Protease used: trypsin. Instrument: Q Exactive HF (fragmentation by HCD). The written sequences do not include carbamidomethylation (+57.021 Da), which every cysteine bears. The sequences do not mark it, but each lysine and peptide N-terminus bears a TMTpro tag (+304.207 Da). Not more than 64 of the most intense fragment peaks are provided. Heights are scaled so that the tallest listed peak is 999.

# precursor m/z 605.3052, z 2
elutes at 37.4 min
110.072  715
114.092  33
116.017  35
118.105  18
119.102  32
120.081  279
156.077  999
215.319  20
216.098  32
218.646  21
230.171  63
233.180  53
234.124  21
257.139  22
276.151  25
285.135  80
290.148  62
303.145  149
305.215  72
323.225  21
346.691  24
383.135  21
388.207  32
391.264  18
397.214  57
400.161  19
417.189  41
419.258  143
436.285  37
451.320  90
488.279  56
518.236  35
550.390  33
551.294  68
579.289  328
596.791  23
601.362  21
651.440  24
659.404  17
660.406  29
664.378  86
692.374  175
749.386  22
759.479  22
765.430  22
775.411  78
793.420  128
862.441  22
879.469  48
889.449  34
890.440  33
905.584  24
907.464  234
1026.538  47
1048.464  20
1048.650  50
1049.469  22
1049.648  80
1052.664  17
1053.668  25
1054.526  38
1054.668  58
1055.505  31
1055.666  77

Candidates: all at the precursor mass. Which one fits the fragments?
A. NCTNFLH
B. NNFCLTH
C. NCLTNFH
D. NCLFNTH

Selected: C, NCLTNFH. Matches (b and y ions) = 4 for A, 3 for B, 10 for C and 6 for D.

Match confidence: almost certain, 99%
Ions assigned: 110.072 (H immonium) | 120.081 (F immonium) | 156.077 (y1) | 216.098 (TN internal) | 285.135 (y2-H2O) | 303.145 (y2) | 305.215 (tag ion) | 391.264 (a1) | 400.161 (y3-NH3) | 417.189 (y3) | 419.258 (b1) | 518.236 (y4) | 551.294 (a2) | 579.289 (b2) | 596.791 (parent-NH3++) | 664.378 (a3) | 692.374 (b3) | 765.430 (a4) | 775.411 (b4-H2O) | 793.420 (b4) | 879.469 (a5) | 889.449 (b5-H2O) | 890.440 (b5-NH3) | 907.464 (b5) | 1026.538 (a6) | 1054.526 (b6)